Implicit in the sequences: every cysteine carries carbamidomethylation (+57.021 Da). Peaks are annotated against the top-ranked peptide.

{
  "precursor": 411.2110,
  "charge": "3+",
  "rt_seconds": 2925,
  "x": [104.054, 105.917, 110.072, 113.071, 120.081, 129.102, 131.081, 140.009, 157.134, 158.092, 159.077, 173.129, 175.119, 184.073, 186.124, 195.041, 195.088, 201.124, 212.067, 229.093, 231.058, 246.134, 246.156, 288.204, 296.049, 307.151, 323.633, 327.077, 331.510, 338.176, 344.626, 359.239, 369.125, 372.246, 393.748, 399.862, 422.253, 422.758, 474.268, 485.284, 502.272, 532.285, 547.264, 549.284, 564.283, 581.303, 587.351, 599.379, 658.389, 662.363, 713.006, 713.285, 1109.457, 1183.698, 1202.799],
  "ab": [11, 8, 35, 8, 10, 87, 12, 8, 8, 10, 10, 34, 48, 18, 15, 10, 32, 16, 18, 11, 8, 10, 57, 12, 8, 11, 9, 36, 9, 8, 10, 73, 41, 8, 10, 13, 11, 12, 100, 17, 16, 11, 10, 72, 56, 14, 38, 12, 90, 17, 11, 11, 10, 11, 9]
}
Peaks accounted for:
474.27 y4
658.39 y6
359.24 y3
246.16 y2
175.12 y1
587.35 y5
212.07 b2-NH3
502.27 y9++
229.09 b2
422.25 y8++
158.09 y1-NH3
393.75 y7++
Call: NNCGKALDIAR - 99%
Modifications: only the fixed ones; Molecular formula: C49H86N18O17S; Theoretical neutral mass: 1230.6139 Da; Mass error: -2.2 ppm; Residues whose order the peaks leave open: none

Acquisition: The sample analysed here came from Homo sapiens. Sample details: method: Q Exactive, LC-MS/MS. The proteins underwent trypsin digestion. Fragmentation | HCD.